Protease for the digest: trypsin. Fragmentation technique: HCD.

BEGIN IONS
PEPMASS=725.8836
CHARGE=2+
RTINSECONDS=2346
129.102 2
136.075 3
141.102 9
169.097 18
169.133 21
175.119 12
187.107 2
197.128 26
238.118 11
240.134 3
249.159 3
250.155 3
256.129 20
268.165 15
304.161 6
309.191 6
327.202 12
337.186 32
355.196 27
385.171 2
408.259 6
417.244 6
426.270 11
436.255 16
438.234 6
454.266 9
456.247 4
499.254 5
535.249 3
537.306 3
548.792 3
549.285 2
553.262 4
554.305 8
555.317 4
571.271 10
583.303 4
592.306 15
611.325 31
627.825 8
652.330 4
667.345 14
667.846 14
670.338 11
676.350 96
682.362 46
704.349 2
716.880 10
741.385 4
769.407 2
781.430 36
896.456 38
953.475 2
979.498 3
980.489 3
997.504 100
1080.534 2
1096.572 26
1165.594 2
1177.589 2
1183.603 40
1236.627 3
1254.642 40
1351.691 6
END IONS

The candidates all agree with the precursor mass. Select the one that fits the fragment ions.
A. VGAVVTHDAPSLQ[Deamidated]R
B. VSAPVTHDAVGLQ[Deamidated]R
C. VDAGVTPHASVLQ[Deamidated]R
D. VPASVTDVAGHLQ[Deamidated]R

D: VPASVTDVAGHLQ[Deamidated]R. How many b and y ions does each candidate match? 7 for A, 14 for B, 5 for C and 25 for D.

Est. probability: 99%
Assignments:
ion	m/z
int PA-CO	141.102
int PA	169.097
a2+	169.133
y1+	175.119
int SV	187.107
b2+	197.128
int PAS-H2O	238.118
b3-H2O+	250.155
int PAS	256.129
b3+	268.165
y2+	304.161
a4+	327.202
b4-H2O+	337.186
b4+	355.196
y3+	417.244
a5+	426.270
b5-H2O+	436.255
b5+	454.266
int PASVT	456.247
y9++	499.254
b6-H2O+	537.306
y10++	548.792
y4+	554.305
b6+	555.317
int PASVTD	571.271
y11-H2O++	583.303
y11++	592.306
y5+	611.325
y12++	627.825
b7-H2O+	652.330
y13-H2O++	667.345
y13-H2O++ isotope	667.846
b7+	670.338
y13++	676.350
y6+	682.362
precursor-H2O++	716.880
b8+	769.407
y7+	781.430
y8+	896.456
y9-H2O+	979.498
y9+	997.504
y10+	1096.572
y11-H2O+	1165.594
y11+	1183.603
y12-H2O+	1236.627
y12+	1254.642
y13+	1351.691